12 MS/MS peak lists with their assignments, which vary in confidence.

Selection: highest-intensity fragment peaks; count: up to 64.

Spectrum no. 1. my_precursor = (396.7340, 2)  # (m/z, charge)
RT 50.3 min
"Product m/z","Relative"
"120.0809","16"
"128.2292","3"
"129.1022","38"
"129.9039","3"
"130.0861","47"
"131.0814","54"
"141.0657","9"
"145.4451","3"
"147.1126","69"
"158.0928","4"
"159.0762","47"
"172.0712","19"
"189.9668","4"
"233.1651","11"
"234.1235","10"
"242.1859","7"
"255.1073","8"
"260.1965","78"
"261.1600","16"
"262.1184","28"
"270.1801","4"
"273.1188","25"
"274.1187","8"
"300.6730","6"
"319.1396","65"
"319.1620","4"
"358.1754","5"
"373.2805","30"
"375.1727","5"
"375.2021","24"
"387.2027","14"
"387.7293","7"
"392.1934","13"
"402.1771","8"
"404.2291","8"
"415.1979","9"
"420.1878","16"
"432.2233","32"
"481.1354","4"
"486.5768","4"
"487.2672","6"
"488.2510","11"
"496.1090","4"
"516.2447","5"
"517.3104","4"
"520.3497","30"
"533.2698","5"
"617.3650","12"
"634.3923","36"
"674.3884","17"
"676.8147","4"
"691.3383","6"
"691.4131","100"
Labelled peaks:
120.08 → F immonium
129.10 → y1-H2O
130.09 → y1-NH3
131.08 → a2
141.07 → b2-H2O
147.11 → y1
159.08 → b2
172.07 → GN internal
233.17 → FI-CO internal
234.12 → NF-CO internal
242.19 → y2-H2O
255.11 → b3-H2O
260.20 → y2
261.16 → FI internal
262.12 → NF internal
273.12 → b3
319.14 → GNF internal
373.28 → y3
375.20 → NFI internal
387.73 → precursor-H2O++
392.19 → a4
402.18 → b4-H2O
420.19 → b4
432.22 → GNFI internal
516.24 → b5-NH3
520.35 → y4
533.27 → b5
617.37 → y5-NH3
634.39 → y5
674.39 → y6-NH3
691.41 → y6
Peptide matches:
1. TGNFIIK 99%
Bonds covered: 6 of 6 | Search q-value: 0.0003 | Measured neutral mass: 791.453 Da | Peptide ends: one end was not made by the enzyme

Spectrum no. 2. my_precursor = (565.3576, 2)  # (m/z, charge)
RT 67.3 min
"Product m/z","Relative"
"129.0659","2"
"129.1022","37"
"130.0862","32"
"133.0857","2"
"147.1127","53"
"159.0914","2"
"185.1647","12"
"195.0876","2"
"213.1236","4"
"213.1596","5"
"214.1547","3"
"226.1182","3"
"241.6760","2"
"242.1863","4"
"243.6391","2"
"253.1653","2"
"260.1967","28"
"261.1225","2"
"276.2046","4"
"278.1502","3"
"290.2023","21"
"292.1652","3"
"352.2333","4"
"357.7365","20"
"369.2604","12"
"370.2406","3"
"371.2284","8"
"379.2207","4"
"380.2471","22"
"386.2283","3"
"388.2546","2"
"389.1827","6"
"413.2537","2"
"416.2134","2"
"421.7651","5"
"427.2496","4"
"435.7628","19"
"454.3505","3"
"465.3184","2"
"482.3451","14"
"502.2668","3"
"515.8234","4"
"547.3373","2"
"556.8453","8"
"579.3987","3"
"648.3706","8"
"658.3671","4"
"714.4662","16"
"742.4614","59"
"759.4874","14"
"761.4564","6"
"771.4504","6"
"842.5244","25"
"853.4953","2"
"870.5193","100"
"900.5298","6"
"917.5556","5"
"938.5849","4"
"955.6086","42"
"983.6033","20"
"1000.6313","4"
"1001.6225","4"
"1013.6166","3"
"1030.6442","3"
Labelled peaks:
129.10 → y1-H2O
130.09 → y1-NH3
147.11 → y1
185.16 → a2
213.16 → b2
241.68 → b4++
242.19 → y2-H2O
260.20 → y2
261.12 → PY internal
290.20 → b5++
352.23 → b3-NH3
369.26 → b3
371.23 → y3-NH3
388.25 → y3
389.18 → PYQ internal
427.25 → b7-NH3++
435.76 → b7++
454.35 → a4
465.32 → b4-NH3
482.35 → b4
502.27 → LPYQ internal
515.82 → y8++
556.85 → precursor-NH3++
579.40 → b5
648.37 → y5
714.47 → a6
742.46 → b6
761.46 → y6
842.52 → a7
853.50 → b7-NH3
870.52 → b7
900.53 → y7-NH3
917.56 → y7
955.61 → a8
983.60 → b8
1013.62 → y8-NH3
1030.64 → y8
Peptide matches:
1. VLRLPYQIK 99%
Bonds covered: 8 of 8 | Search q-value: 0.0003 | Measured neutral mass: 1128.701 Da | Peptide ends: one end was not made by the enzyme

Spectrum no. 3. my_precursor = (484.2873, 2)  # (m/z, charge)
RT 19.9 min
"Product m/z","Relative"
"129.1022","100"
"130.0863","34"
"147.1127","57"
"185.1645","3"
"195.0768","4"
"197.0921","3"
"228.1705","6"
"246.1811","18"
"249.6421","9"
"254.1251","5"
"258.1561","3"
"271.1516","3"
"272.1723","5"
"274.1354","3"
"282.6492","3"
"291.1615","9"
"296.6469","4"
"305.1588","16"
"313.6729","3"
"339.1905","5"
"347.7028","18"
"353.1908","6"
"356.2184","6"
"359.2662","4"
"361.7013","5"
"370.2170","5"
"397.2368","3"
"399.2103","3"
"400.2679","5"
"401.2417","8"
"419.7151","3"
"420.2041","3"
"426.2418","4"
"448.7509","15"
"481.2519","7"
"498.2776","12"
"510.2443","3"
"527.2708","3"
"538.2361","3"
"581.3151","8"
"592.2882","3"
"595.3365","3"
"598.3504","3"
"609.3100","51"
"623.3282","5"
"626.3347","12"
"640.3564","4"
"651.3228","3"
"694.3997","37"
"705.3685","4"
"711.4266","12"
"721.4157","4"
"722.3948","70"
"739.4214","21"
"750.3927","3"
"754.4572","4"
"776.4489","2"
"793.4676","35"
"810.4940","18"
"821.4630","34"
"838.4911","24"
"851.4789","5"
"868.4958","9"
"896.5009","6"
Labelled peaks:
129.10 → y1-H2O
130.09 → y1-NH3
147.11 → y1
197.09 → b2-NH3
228.17 → y2-H2O
246.18 → y2
249.64 → b4++
271.15 → NR internal
296.65 → b5-NH3++
305.16 → b5++
353.19 → b3-NH3
359.27 → y3
361.70 → b6++
370.22 → b3
399.21 → NRQ internal
426.24 → y7-NH3++
481.25 → b4-NH3
498.28 → b4
510.24 → NRQQ(-nh3) internal
581.32 → a5
592.29 → b5-NH3
598.35 → y5
609.31 → b5
694.40 → a6
705.37 → b6-NH3
722.39 → b6
754.46 → y6
793.47 → a7
821.46 → b7
851.48 → y7-NH3
868.50 → y7
Peptide matches:
1. VNRQQ(-nh3)LVK 50%
2. VNRQ(-nh3)QLVK 15%
3. something else 35%
The fragments leave the site open.
Measured neutral mass: 966.560 Da

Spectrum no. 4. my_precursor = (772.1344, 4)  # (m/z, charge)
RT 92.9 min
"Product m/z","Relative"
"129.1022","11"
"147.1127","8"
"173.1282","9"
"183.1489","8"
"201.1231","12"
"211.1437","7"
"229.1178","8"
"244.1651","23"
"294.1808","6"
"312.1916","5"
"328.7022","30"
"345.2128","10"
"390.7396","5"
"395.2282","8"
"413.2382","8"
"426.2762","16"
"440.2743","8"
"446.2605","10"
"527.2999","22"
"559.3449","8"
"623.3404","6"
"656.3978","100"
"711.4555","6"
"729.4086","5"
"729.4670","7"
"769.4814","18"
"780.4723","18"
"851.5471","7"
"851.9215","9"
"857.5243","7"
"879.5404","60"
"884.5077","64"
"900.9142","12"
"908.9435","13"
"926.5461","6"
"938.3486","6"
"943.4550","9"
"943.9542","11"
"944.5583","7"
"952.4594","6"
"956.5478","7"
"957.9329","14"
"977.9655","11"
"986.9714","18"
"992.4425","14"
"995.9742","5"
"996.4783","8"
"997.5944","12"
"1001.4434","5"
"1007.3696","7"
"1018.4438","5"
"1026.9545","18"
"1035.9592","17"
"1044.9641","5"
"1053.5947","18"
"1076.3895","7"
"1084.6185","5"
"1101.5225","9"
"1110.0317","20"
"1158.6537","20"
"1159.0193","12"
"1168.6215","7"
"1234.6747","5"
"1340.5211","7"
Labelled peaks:
129.10 → y1-H2O
147.11 → y1
173.13 → SI-CO internal
183.15 → LP-CO internal
201.12 → SI internal
211.14 → LP internal
229.12 → ID internal
244.17 → y2
294.18 → PLT-H2O internal
312.19 → PLT internal
328.70 → y6++
345.21 → y3
390.74 → b7-H3PO4++
413.24 → PLTT internal
440.27 → b8-H3PO4++
446.26 → y4
559.34 → y5
656.40 → y6
711.46 → b6
769.48 → y7
780.47 → b7-H3PO4
851.92 → b15-H3PO4++
879.54 → b8-H3PO4
884.51 → y8
900.91 → b15++
908.94 → b16-H3PO4++
952.46 → b17-H3PO4++
957.93 → b16++
992.44 → b17-H2O++
995.97 → b18-H3PO4++
996.48 → b18-H3PO4++ isotope
997.59 → y9
1001.44 → b17++
1035.96 → b18-H2O++
1044.96 → b18++
1084.62 → y10
1110.03 → b20-H3PO4++
1159.02 → b20++
1234.67 → b11-H3PO4
Peptide matches:
1. ITLRLNS(ph)VPEEHTDDNSSIDLPLTTPK 95%
Bonds covered: 13 of 26 | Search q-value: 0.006 | Measured neutral mass: 3084.508 Da

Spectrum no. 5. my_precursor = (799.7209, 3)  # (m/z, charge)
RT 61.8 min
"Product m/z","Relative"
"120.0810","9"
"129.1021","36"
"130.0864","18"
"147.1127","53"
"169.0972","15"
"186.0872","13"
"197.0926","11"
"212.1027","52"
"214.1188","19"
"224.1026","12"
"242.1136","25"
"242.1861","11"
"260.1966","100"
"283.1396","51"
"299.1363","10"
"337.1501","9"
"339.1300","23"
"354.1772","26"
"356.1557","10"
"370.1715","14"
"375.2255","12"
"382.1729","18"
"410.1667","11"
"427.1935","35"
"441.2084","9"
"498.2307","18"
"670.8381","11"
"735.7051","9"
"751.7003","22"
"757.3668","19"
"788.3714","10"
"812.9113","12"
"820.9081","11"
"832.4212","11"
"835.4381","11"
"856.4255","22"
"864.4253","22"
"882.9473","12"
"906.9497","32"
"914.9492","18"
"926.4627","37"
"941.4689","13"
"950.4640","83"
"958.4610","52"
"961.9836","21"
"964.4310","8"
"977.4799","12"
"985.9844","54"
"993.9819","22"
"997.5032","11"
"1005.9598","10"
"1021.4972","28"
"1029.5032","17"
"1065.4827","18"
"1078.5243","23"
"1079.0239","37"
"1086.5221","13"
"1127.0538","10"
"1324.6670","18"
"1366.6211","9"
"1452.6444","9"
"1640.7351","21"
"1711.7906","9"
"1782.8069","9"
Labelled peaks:
120.08 → F immonium
129.10 → y1-H2O
130.09 → y1-NH3
147.11 → y1
186.09 → NA internal
212.10 → PN internal
214.12 → a2
224.10 → b2-H2O
242.11 → b2
242.19 → y2-H2O
260.20 → y2
283.14 → PNA internal
339.13 → b3-NH3
354.18 → PNAA internal
356.16 → b3
375.23 → y3
410.17 → b4-NH3
427.19 → b4
441.21 → PNAAS internal
498.23 → b5
751.70 → y22+++
812.91 → y15++
835.44 → y8
856.43 → y16++
906.95 → y17++
941.47 → y18-H2O++
950.46 → y18++
985.98 → y19++
1021.50 → y20++
1078.52 → y21++
1079.02 → y21++ isotope
1127.05 → y22++
1324.67 → y12
Peptide matches:
1. (cam)-SPNAASTSSNVTMTRGAANFDIK 85%
2. something else 15%
Bonds covered: 13 of 22 | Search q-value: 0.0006 | Measured neutral mass: 2396.141 Da

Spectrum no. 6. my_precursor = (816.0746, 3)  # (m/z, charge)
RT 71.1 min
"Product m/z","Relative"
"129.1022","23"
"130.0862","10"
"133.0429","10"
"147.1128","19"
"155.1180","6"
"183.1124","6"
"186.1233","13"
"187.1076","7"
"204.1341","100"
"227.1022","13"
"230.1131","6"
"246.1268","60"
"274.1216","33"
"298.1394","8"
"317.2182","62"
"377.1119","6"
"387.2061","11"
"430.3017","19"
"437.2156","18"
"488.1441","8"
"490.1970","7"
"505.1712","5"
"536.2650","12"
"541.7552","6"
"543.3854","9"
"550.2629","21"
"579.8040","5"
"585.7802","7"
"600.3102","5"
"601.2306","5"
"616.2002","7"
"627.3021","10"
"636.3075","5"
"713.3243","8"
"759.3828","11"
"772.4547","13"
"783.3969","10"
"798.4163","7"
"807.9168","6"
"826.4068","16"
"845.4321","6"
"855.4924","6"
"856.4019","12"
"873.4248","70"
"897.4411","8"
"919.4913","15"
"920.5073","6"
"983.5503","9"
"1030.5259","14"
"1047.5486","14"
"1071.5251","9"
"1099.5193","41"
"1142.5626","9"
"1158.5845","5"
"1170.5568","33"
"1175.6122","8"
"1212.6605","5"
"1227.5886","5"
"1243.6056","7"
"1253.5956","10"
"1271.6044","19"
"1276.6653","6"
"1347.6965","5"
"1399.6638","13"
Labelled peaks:
129.10 → y1-H2O
130.09 → y1-NH3
133.04 → a1
147.11 → y1
186.12 → y2-H2O
187.11 → y2-NH3
204.13 → y2
227.10 → PE internal
230.11 → TQ internal
246.13 → a2
274.12 → b2
298.14 → PEA internal
317.22 → y3
377.11 → M(ox)ND internal
387.21 → b3
430.30 → y4
437.22 → b7++
490.20 → M(ox)NDL internal
505.17 → QM(ox)ND internal
541.76 → b9-NH3++
543.39 → y5
550.26 → b9++
585.78 → b10++
627.30 → b11-H2O++
636.31 → b11++
759.38 → b6
772.45 → y7
845.43 → a7
855.49 → y8-CH4SO
856.40 → b7-NH3
873.42 → b7
919.49 → y8
983.55 → y9-CH4SO
1047.55 → y9
1071.53 → a9
1099.52 → b9
1142.56 → a10
1158.58 → y10-NH3
1170.56 → b10
1175.61 → y10
1212.66 → y11-CH4SO
1243.61 → a11
1253.60 → b11-H2O
1271.60 → b11
1276.67 → y11
1347.70 → y12
1399.66 → b12
Peptide matches:
1. C(cam)LLTRDNPEATQQM(ox)NDLIIGK 99%
Bonds covered: 15 of 20 | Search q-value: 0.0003 | Measured neutral mass: 2445.202 Da | Peptide ends: one end was not made by the enzyme

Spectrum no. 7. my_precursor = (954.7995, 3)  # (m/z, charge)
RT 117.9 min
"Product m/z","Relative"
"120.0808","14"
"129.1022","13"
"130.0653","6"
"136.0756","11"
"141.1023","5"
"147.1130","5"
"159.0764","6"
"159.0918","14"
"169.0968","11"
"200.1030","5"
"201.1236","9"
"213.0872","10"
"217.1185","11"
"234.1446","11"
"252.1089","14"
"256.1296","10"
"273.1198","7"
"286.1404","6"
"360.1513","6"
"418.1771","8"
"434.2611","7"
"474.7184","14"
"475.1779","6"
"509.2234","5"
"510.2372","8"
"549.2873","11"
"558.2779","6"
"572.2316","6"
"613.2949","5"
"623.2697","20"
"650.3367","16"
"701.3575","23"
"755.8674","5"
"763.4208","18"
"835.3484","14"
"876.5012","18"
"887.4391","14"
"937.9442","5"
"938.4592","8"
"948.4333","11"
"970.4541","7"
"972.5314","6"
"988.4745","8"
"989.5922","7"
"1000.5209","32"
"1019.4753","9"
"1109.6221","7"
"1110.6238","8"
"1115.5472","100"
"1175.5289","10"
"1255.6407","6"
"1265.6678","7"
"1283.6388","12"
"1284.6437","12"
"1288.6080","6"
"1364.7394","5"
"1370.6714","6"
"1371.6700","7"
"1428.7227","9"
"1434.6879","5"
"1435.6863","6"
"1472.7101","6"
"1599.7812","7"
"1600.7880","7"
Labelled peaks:
129.10 → y1-H2O
136.08 → Y immonium
147.11 → y1
159.09 → W immonium
217.12 → y2-NH3
234.14 → y2
252.11 → b2
418.18 → b7++
434.26 → y4
474.72 → b8++
509.22 → b4
510.24 → b9++
549.29 → y5
623.27 → b5
650.34 → y6
763.42 → y7
835.35 → b7
876.50 → y8
948.43 → b8
989.59 → y9
1019.48 → b9
1175.53 → b11-H2O
1265.67 → y11
1288.61 → b12-H2O
1364.74 → y12-CH4SO
1428.72 → y12
1434.69 → b13
1435.69 → b13 isotope
Peptide matches:
1. (cam)-GHWANPDLASSLQYEM(ox)LLLTDSISK 40%
2. GH(cam)WANPDLASSLQYEM(ox)LLLTDSISK 35%
3. something else 25%
The fragments leave the site open.
Measured neutral mass: 2861.377 Da

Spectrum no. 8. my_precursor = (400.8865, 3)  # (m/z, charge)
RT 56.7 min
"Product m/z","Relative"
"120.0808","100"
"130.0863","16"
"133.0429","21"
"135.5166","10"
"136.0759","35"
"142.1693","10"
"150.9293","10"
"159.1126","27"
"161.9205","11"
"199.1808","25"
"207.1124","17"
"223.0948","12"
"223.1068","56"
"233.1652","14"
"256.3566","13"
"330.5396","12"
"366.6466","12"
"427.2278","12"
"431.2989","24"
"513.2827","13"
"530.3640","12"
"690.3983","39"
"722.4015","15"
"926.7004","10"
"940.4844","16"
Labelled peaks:
120.08 → F immonium
130.09 → y1-NH3
133.04 → C(cam) immonium
136.08 → Y immonium
233.17 → a2
427.23 → y6++
431.30 → y3
530.36 → y4
690.40 → y5
940.48 → y7
Peptide matches:
1. LFSYC(cam)VK(cam)VK 70%
2. something else 30%
Measured neutral mass: 1199.638 Da

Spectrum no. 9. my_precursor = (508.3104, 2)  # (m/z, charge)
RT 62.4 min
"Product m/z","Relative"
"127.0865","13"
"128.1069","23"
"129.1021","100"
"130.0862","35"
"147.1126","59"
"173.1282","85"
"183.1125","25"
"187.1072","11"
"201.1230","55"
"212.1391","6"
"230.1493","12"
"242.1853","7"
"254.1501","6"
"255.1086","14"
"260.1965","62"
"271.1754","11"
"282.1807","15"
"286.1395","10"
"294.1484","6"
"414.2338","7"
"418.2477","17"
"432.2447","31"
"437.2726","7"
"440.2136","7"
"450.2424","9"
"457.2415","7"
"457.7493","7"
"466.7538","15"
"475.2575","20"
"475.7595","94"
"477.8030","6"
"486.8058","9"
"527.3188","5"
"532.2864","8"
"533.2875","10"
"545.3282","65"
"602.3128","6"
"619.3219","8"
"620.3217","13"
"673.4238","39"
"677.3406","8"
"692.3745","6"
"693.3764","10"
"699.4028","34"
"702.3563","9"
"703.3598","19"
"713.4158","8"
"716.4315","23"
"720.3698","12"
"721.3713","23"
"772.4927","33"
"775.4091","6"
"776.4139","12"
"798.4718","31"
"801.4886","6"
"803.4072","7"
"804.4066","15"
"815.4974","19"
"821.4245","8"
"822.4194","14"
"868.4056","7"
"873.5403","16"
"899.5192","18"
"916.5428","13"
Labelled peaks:
129.10 → y1-H2O
130.09 → y1-NH3
147.11 → y1
173.13 → a2
183.11 → b2-H2O
201.12 → b2
242.19 → y2-H2O
260.20 → y2
271.18 → VK(carb) internal
282.18 → b3-H2O
286.14 → IGD internal
414.23 → y4-H2O
432.24 → y4
457.24 → K(carb)IGD internal
527.32 → y5-H2O
545.33 → y5
699.40 → y6-NH3
716.43 → y6
798.47 → y7-NH3
815.50 → y7
899.52 → y8-NH3
916.54 → y8
Peptide matches:
1. VTVK(carb)IGDLK 90%
Bonds covered: 7 of 8 | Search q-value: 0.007 | Measured neutral mass: 1014.606 Da

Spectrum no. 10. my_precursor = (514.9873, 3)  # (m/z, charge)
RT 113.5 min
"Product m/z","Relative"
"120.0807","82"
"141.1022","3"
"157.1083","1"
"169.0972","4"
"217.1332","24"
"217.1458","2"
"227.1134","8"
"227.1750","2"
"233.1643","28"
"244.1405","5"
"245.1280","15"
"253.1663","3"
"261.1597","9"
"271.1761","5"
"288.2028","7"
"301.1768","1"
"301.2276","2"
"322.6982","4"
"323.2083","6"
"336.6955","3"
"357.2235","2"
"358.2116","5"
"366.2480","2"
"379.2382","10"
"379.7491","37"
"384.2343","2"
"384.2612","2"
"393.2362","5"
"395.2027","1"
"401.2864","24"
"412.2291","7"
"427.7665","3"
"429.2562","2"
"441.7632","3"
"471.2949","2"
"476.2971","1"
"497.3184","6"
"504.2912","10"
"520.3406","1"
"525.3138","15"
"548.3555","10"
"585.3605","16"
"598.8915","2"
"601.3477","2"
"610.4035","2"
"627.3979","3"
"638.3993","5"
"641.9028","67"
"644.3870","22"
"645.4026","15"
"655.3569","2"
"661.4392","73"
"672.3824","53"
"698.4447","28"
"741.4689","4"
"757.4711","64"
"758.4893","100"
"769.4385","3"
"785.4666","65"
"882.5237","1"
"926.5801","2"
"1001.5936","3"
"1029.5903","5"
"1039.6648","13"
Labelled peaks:
120.08 → F immonium
141.10 → PA-CO internal
169.10 → PA internal
217.13 → PF-CO internal
227.18 → IL internal
233.16 → a2
244.14 → SR internal
245.13 → PF internal
261.16 → b2
271.18 → y2-NH3
288.20 → y2
301.18 → b5++
336.70 → b6++
357.22 → LSR internal
358.21 → LPF internal
379.75 → y6++
384.23 → b7-H2O++
384.26 → y3-NH3
393.24 → b7++
401.29 → y3
412.23 → SRPA internal
441.76 → b8++
471.29 → LPFI internal
476.30 → a4
504.29 → b4
520.34 → y9++
601.35 → b5
627.40 → PFILR internal
641.90 → y11++
644.39 → a6
655.36 → b6-NH3
661.44 → y5
672.38 → b6
698.44 → y12++
741.47 → y6-NH3
757.47 → a7
758.49 → y6
785.47 → b7
882.52 → b8
1001.59 → a9
1029.59 → b9
1039.66 → y9
Peptide matches:
1. FLSRPALPFILRL 99%
Bonds covered: 10 of 12 | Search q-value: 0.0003 | Measured neutral mass: 1541.940 Da | Peptide ends: one end was not made by the enzyme

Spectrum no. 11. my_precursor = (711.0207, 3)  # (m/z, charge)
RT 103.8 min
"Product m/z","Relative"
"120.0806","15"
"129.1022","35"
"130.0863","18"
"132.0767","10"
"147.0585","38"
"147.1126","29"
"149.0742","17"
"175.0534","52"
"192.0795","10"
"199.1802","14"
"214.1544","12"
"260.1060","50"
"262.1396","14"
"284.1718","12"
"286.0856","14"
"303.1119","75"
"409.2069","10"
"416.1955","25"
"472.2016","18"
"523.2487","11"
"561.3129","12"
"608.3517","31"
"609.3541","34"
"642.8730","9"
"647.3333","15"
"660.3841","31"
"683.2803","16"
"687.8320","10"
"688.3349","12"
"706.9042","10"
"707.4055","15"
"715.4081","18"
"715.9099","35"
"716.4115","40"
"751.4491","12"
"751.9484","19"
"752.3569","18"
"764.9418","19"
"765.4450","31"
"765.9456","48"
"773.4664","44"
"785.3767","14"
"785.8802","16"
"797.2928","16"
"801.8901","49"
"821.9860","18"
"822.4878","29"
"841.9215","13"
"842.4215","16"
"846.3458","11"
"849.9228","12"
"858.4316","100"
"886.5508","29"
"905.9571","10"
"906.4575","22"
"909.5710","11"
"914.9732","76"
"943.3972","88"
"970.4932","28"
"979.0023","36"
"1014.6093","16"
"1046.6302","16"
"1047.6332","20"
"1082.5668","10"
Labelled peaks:
120.08 → F immonium
129.10 → y1-H2O
130.09 → y1-NH3
147.06 → a1
147.11 → y1
175.05 → b1
262.14 → y2
286.09 → b2-NH3
303.11 → b2
409.21 → y3
416.20 → b3
472.20 → y7++
523.25 → y4
561.31 → ERFK internal
683.28 → y5
687.83 → y10++
688.33 → y10++ isotope
752.36 → y11++
797.29 → PYC(cam)NFD internal
801.89 → y12++
846.35 → y6
849.92 → y13-NH3++
858.43 → y13++
906.46 → y14-NH3++
914.97 → y14++
943.40 → y7
970.49 → y15-NH3++
979.00 → y15++
Peptide matches:
1. (carb)-MQILVERFKPYC(cam)NFDK 90%
Bonds covered: 13 of 15 | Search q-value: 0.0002 | Measured neutral mass: 2130.040 Da

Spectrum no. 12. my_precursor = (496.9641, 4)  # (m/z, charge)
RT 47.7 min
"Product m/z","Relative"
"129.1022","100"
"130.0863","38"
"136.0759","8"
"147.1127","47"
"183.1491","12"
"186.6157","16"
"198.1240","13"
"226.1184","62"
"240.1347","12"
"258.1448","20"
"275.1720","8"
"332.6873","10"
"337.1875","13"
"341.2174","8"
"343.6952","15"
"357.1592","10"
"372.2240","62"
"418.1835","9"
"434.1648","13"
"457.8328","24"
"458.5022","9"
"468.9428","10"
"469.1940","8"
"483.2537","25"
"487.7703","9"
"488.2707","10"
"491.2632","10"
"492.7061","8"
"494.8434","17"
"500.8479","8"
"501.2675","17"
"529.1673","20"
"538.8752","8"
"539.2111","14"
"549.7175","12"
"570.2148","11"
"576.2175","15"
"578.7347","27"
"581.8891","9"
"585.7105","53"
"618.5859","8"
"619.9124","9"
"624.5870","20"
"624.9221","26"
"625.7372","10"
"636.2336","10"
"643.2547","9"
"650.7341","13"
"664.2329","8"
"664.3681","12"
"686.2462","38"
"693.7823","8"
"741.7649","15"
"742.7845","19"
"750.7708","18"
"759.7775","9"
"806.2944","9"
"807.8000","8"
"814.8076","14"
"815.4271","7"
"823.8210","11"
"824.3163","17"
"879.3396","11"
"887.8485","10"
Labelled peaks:
129.10 → y1-H2O
130.09 → y1-NH3
147.11 → y1
183.15 → a2
186.62 → y3++
258.14 → y2-NH3
275.17 → y2
343.70 → y6++
357.16 → PQM internal
372.22 → y3
483.25 → y4-H2O
492.71 → precursor-NH3++++
501.27 → y4
624.59 → y16+++
624.92 → y16+++ isotope
643.25 → y11++
693.78 → y12++
742.78 → b13++
814.81 → y14-H2O++
815.43 → y7
823.82 → y14++
824.32 → y14++ isotope
879.34 → y15-NH3++
887.85 → y15++
Peptide matches:
1. LPQMETEGMDEGKEPQK, carrying a calcium ion in place of two protons (+37.947 Da) at an undetermined site 90%
Measured neutral mass: 1983.827 Da

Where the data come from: The proteins underwent trypsin digestion. Instrument used: Orbitrap Exploris 480. Fragmentation used: HCD.